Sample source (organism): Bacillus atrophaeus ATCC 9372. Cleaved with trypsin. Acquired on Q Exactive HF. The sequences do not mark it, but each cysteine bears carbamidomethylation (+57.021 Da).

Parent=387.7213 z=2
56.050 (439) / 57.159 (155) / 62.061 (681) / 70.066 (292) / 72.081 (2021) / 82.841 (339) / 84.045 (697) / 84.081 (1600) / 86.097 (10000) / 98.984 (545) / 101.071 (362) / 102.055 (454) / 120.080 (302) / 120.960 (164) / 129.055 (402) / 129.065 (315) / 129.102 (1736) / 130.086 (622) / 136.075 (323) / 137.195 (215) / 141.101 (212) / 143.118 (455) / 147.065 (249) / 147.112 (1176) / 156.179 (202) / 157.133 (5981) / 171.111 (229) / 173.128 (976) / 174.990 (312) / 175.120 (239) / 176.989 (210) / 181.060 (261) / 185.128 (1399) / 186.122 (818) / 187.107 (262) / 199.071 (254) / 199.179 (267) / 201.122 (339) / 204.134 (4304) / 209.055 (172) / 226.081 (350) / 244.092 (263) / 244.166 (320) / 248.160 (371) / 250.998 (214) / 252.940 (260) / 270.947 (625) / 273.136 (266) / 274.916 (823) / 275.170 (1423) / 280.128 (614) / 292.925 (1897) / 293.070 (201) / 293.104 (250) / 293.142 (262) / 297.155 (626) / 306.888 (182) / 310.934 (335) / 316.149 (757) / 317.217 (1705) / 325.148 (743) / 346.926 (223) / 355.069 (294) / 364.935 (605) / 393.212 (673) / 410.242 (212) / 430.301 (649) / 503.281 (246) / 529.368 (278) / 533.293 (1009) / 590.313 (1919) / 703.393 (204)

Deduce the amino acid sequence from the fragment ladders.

The precursor's neutral mass is 773.428 Da, given m/z 387.7213 and charge 2+.

The y series goes from the C-terminus, and its starting value is water plus a proton (19.018):
y1 147.112: +128.094 = K
y2 204.134: +57.022 = G
y3 275.170: +71.036 = A
y5 503.281: +228.111 = a gap (could be D + L/I, or E + V, or M + P, in either order)
y6 590.313: +87.032 = S
y7 703.393: +113.080 = L/I
From the final y ion to the full peptide (MH+): 71.04 = A

Putting the steps together: ALS(228.111 Da)AGK. This is not a full sequence. Each L may be isoleucine.

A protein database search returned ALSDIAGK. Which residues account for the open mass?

DI accounts for the 228.111 gap (calc. 228.111).
Whole peptide: calculated 773.428 Da, measured 773.428.

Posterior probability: 99%
Matched peaks:
imm(L/I) 86.097
a2 157.133
y2 204.134
y6 590.313
y1-18 129.102
imm(K-17) 84.081
y3 275.170
b2 185.128
y1 147.112
int LS-28 173.128
y2-18 186.122
int LSD 316.149
y1-17 130.086
int AG-28 101.071
int LS 201.122
a3 244.166
int AG 129.065
y2-17 187.107
y5 503.281
y7 703.393